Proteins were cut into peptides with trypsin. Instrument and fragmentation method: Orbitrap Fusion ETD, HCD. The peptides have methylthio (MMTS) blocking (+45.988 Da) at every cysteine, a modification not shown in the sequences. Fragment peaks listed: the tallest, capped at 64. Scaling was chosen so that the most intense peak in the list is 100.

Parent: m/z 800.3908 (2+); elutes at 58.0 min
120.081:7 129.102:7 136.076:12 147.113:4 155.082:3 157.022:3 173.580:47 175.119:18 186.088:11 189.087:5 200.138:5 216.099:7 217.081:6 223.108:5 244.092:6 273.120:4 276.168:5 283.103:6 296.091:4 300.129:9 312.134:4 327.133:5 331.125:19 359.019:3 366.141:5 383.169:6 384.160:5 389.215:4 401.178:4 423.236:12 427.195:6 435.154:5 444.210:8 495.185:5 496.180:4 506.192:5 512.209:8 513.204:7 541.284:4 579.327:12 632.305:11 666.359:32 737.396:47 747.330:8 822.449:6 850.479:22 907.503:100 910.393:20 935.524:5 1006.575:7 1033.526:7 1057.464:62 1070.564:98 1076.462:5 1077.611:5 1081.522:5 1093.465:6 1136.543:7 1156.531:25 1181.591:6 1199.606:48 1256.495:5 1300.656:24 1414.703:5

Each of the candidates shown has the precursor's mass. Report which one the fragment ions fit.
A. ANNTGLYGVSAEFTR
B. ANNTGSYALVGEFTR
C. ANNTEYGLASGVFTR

C: ANNTEYGLASGVFTR.

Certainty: firm
Fragment matches: 175.119 = y1; 276.168 = y2; 423.236 = y3; 579.327 = y5; 666.359 = y6; 737.396 = y7; 850.479 = y8; 907.503 = y9; 1070.564 = y10; 1199.606 = y11; 1300.656 = y12; 1414.703 = y13; 186.088 = b2; 300.129 = b3; 401.178 = b4; 1181.591 = y11-H2O; 283.103 = b3-NH3; 383.169 = b4-H2O; 512.209 = b5-H2O; 216.099 = internal-NT; 120.081 = immonium F; 136.076 = immonium Y